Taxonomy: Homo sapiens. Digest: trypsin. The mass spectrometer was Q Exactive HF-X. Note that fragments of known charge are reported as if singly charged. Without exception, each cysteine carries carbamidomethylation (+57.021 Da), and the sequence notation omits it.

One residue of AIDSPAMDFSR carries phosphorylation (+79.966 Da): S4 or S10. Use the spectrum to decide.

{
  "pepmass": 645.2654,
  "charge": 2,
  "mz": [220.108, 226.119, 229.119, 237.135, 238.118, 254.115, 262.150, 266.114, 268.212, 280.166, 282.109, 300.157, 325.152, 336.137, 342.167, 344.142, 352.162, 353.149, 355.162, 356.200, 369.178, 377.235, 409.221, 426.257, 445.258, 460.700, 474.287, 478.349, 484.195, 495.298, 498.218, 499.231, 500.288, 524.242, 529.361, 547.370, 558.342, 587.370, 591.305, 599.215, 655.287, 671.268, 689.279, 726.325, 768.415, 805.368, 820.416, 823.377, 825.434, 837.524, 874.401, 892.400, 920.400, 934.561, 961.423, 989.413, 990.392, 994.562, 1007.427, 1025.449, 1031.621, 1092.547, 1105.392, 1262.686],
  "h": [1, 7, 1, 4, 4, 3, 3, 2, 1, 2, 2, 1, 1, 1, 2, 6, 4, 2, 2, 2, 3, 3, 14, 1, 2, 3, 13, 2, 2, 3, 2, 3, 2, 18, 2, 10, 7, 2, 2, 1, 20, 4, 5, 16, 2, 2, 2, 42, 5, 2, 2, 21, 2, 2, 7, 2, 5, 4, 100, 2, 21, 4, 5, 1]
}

So it is S4: AIDS(+79.97)PAMDFSR. The ions y4 at 524.242, y5 at 655.287 and y7 at 823.377 fit S4 and not S10.

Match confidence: very high
Assignments:
262.150  y2
409.221  y3
524.242  y4
655.287  y5
726.325  y6
823.377  y7
990.392  y8
1105.392  y9
300.157  b3
805.368  y7-H2O
892.400  y8-H3PO4
1007.427  y9-H3PO4
369.178  b4-H3PO4
229.119  int(ID)